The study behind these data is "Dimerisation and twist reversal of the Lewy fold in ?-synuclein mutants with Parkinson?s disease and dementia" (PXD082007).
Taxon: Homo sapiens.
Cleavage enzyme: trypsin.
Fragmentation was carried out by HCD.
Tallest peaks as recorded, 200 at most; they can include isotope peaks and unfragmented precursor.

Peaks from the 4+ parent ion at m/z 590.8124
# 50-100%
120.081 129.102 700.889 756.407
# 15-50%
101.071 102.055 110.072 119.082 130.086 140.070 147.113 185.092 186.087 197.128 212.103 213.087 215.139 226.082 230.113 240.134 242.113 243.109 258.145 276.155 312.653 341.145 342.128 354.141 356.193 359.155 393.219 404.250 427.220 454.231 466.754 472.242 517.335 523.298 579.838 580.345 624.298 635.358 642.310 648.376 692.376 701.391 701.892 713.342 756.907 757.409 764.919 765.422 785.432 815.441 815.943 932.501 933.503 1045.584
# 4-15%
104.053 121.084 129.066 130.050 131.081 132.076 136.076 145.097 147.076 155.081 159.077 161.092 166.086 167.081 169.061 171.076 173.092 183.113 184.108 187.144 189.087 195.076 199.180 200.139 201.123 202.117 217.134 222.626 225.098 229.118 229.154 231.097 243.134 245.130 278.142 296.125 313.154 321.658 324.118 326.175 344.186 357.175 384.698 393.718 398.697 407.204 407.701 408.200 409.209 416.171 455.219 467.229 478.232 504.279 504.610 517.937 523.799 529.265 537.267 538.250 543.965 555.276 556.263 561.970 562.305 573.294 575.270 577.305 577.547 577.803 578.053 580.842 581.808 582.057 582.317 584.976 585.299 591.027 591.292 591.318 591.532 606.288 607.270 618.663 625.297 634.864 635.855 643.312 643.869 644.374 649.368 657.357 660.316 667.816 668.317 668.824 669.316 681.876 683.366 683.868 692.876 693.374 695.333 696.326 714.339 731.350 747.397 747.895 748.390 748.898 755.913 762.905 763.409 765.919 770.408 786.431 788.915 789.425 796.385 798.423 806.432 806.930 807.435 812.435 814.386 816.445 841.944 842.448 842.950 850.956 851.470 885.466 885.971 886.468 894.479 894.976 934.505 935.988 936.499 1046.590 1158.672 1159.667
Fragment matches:
y1 +K 147.113
y2 +E 276.155
y3 +K 404.250
y4 +L 517.335
y5 +M 648.376
y6 +H 785.432
y6 2+ 393.219
y7 +F 932.501
y7 2+ 466.754
y8 +L 1045.584
y8 2+ 523.298
y9 +L 1158.672
y9 2+ 579.838
y10 2+ +Q 643.869
y11 2+ +N 700.889
y12 2+ +Q 764.919
y13 2+ +T 815.441
y13 3+ 543.965
y14 2+ +A 850.956
y15 2+ +S 894.479
b2 +QT 230.113
b3 +E 359.155
b4 +I 472.242
b6 +TS 660.316
b7 +A 731.350
y1-H2O 129.102
y1-NH3 130.086
y2-H2O 258.145
y10-H2O 2+ 634.864
y10-NH3 2+ 635.358
y11-NH3 2+ 692.376
y12-H2O 2+ 755.913
y12-NH3 2+ 756.407
y13-H2O 2+ 806.432
y14-NH3 2+ 842.448
y15-H2O 2+ 885.466
y16-H2O 2+ 935.988
b2-H2O 212.103
b2-NH3 213.087
b3-H2O 341.145
b3-NH3 342.128
b4-H2O 454.231
b4-NH3 455.219
b5-H2O 555.276
b5-NH3 556.263
b6-H2O 642.310
b7-H2O 713.342
b8-H2O 814.386
a1 101.071
a2 202.117
internal SA-CO 131.081
internal AT-CO 145.097
internal AT-H2O 155.081
internal SA 159.077
internal TS-CO 161.092
internal TS-H2O 171.076
internal AT 173.092
internal IT-CO 187.144
internal TS 189.087
internal IT-H2O 197.128
internal IT 215.139
internal TE 231.097
internal QN 243.109
internal EI 243.134
internal ML 245.130
internal NQL 356.193
internal FHM 416.171
Imm-E 102.055
Imm-M 104.053
Imm-H 110.072
Imm-F 120.081
Imm-F M+1 121.084
y6 2+ M+1 393.718
y8 2+ M+1 523.799
y9 2+ M+1 580.345
y9 2+ M+2 580.842
y10-NH3 2+ M+1 635.855
b6-H2O M+1 643.312
y10 2+ M+1 644.374
y11-NH3 2+ M+1 692.876
y11-NH3 2+ M+2 693.374
y11 2+ M+1 701.391
y11 2+ M+2 701.892
b7-H2O M+1 714.339
y12-NH3 2+ M+1 756.907
y12-NH3 2+ M+2 757.409
y12 2+ M+1 765.422
y12 2+ M+2 765.919
y6 M+1 786.431
y13-H2O 2+ M+1 806.930
y13-H2O 2+ M+2 807.435
y13 2+ M+1 815.943
y13 2+ M+2 816.445
y14-NH3 2+ M+1 842.950
y15-H2O 2+ M+1 885.971
y15-H2O 2+ M+2 886.468
y15 2+ M+1 894.976
y7 M+1 933.503
y7 M+2 934.505
y8 M+1 1046.590
y9 M+1 1159.667
Interpretation: QTEITSATQNQLLFHMLKEK
Estimated probability: 0.99
Modified residues: none
Calculated mass: 2359.2206 Da
Mass error: -0.0 ppm
Backbone bonds with an ion: 18 of 19
Protein's organism: Homo sapiens
Measured neutral mass: 2359.220 Da